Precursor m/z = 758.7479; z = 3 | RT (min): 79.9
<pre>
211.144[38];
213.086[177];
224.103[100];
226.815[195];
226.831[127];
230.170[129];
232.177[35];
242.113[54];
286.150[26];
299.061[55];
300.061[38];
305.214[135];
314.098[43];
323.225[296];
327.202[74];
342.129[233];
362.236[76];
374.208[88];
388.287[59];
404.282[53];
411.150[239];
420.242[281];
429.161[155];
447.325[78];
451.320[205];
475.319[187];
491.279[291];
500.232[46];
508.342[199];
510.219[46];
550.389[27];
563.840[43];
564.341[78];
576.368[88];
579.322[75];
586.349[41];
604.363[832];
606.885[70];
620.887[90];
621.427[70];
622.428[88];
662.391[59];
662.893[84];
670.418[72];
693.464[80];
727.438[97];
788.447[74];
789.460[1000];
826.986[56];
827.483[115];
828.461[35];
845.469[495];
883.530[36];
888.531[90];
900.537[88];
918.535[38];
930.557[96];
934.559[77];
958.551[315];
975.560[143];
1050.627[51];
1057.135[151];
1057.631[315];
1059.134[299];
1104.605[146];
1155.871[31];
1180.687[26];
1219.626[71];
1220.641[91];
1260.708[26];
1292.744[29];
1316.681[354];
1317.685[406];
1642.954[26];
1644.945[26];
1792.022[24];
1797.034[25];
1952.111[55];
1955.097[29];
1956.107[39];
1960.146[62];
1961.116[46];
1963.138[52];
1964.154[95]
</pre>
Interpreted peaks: 789.460: y6; 604.363: b3; 845.469: b6; 1317.685: y11 13C; 1316.681: y11; 958.551: b7; 491.279: b2; 420.242: b1; 342.129: int(PDE); 213.086: int(PD); 429.161: int(PDES); 1104.605: y9; 975.560: y8; 305.214: whole tag; 224.103: int(PSG-H2O); 930.557: a7; 888.531: y7; 576.368: a3; 374.208: int(PLY); 579.322: y4; 788.447: b5; 1219.626: y10; 242.113: int(PSG); 586.349: b3-H2O; 211.144: int(IP); 286.150: y2-NH3
Rank 1: [TMTpro]-N[Deamidated]AIPSGIPDESVPLYLQR
Estimated probability: 0.99
Competing matches: none found
Molecular formula: C96[13C]7H165N23[15N]2O32
Calculated mass: 2273.2228 Da
Precursor mass error: -0.4 ppm
Bond coverage: 12 of 17
Measured neutral mass: 2273.222 Da
Order not shown by the fragments: P4-S5, P13-L14, Y15-R18

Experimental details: Proteins were cut into peptides with trypsin. Tandem mass spectra were obtained on Orbitrap Fusion Lumos.